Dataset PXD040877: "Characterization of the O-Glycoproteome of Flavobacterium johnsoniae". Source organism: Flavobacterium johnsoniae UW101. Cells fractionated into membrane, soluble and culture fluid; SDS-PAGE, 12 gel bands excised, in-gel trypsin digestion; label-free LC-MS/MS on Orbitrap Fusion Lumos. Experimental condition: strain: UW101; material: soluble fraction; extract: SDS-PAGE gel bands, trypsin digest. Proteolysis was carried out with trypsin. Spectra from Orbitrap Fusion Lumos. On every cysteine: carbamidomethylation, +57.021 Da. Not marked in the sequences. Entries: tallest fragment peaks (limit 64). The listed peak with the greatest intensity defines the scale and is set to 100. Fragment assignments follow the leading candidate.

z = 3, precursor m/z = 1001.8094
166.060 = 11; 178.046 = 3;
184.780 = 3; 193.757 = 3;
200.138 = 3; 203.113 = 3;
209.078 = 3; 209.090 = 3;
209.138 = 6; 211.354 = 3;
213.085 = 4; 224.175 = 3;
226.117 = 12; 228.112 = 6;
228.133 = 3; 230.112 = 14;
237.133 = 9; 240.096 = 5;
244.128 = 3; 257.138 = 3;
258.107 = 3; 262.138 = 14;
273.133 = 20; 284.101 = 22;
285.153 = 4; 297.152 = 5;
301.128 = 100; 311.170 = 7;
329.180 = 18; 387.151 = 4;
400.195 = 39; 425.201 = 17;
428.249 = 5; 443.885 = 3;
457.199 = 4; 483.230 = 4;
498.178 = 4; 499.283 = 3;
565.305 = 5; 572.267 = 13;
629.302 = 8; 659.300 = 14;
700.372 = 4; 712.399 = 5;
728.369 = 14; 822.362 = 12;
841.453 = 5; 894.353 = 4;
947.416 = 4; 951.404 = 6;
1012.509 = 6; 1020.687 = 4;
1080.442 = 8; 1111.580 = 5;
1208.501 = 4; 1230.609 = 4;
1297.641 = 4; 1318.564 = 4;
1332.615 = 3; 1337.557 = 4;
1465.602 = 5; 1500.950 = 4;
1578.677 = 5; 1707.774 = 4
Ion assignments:
internal-QV-CO	200.138
internal-HV-CO	209.138
internal-QV	228.133
internal-TQ	230.112
internal-HV	237.133
internal-EQ-H2O	240.096
y2-H2O	244.128
internal-EQ	258.107
y2	262.138
a2	273.133
internal-IGN	285.153
b2	301.128
internal-VTQ-H2O	311.170
internal-VTQ	329.180
internal-QEE	387.151
b3	400.195
y3	425.201
internal-VTQV	428.249
b4-H2O	483.230
internal-KLEQ	499.283
y4	572.267
b5	629.302
y5	659.300
a6	700.372
b6	728.369
y6	822.362
b7	841.453
y7	951.404
b9	1012.509
y8	1080.442
b10	1111.580
y9	1208.501
b12	1297.641
y10-H2O	1318.564
y11	1465.602
y12	1578.677
Possible identities:
  YHVTQVIGNVADKLEQQEEYSFYDK, probability 0.99
Modified residues: none
Precursor mass error: -7.8 ppm
Backbone bonds with an ion: 18 of 24
Precursor neutral mass: 3002.406 Da
Residues whose order the peaks leave open: Y1-H2, T4-Q5, G8-N9, A11-D12, E15-Q16, D24-K25